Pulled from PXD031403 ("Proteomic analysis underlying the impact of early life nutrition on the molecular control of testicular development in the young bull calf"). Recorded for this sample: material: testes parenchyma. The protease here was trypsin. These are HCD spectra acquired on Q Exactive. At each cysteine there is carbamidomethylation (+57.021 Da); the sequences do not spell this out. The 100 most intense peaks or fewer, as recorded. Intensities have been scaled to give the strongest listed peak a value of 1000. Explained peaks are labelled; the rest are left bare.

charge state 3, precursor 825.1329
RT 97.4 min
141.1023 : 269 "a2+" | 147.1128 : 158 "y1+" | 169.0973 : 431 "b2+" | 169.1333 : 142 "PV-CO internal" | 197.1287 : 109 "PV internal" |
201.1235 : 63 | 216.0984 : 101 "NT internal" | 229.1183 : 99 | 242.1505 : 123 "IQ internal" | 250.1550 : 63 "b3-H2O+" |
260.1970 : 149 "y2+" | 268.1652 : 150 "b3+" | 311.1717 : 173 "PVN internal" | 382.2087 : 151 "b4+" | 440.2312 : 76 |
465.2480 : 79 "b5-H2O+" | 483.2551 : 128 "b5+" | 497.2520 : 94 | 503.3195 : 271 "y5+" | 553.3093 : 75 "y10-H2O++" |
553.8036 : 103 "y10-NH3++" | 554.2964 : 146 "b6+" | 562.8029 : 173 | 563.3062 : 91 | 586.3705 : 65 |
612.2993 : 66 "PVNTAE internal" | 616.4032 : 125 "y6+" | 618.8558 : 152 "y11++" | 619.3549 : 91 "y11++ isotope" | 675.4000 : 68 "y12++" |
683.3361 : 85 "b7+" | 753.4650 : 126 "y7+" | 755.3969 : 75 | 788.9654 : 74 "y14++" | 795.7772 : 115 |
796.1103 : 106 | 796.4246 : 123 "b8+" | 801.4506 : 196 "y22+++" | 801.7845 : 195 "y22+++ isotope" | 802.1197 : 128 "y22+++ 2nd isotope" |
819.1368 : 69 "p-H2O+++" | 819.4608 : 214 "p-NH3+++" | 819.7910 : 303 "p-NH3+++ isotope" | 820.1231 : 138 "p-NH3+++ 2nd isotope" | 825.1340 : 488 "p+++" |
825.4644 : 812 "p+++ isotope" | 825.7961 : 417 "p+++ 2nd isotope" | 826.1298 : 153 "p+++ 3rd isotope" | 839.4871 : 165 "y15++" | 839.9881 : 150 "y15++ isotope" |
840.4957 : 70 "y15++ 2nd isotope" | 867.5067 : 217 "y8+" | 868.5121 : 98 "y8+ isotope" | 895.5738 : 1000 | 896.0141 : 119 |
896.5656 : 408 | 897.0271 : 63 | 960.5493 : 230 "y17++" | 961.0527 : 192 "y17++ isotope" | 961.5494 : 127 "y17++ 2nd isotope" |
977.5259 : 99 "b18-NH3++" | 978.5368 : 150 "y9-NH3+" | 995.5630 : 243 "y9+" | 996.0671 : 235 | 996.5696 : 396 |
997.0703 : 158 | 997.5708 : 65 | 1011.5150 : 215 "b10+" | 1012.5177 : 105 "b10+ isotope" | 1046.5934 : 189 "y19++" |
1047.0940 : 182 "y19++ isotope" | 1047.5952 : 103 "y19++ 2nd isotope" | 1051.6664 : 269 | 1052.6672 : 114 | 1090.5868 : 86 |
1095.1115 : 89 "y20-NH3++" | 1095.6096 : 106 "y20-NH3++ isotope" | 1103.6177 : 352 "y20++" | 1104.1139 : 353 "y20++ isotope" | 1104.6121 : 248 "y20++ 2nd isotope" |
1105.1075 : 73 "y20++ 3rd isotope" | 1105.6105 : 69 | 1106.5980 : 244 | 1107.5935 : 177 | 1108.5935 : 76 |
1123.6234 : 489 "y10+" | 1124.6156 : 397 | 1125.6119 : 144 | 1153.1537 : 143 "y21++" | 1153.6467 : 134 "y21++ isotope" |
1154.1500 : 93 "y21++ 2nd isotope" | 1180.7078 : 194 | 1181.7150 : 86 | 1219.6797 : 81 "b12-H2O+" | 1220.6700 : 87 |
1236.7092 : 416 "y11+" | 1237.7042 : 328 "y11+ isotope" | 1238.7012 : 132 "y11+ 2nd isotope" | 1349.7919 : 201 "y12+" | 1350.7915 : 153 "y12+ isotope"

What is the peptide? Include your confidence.
APVNTAELTNLLIQQNHIGSVIK, 0.99